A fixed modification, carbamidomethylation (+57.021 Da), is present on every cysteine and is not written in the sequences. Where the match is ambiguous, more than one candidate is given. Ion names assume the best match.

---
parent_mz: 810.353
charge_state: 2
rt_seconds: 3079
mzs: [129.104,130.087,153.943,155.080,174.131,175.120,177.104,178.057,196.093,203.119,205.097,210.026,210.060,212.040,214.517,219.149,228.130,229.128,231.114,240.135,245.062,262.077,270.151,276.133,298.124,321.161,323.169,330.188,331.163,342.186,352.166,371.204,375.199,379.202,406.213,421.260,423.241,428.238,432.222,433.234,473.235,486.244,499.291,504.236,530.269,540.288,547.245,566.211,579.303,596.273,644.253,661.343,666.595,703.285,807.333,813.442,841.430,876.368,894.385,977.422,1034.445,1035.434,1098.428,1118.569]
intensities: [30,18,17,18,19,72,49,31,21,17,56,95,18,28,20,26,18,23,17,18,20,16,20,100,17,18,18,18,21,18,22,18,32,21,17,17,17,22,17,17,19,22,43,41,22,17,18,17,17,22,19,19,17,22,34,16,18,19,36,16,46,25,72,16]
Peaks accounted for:
175.120 y(1)
177.104 a(2)
205.097 b(2)
276.133 b(3)
375.199 y(3)
504.236 y(4)
579.303 b(6)
703.285 y(6)-NH3
807.333 y(7)
876.368 y(8)-H2O
894.385 y(8)
1098.428 y(10)
First choice: GFAFVGM(+15.99)SSTDEAER
Estimated confidence: 99%
Close rivals: none found
Modified residues: oxidation on M7
Elemental formula: C68H102N18O26S
Calculated mass: 1618.6933 Da
Intensity explained: 33%
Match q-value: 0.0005
Precursor neutral mass: 1618.691 Da
Order taken from the database: G1-F2, F4-V5, S9-D11, A13-E14

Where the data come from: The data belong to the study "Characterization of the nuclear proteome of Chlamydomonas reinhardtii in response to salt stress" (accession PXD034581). Sample organism: Chlamydomonas reinhardtii. Conditions of this sample: strain: CC-503 cw92 mt+; material: cells; extract: nuclear proteins; medium: TAP medium; time: 24 h. The sample was digested using trypsin. Run on maXis.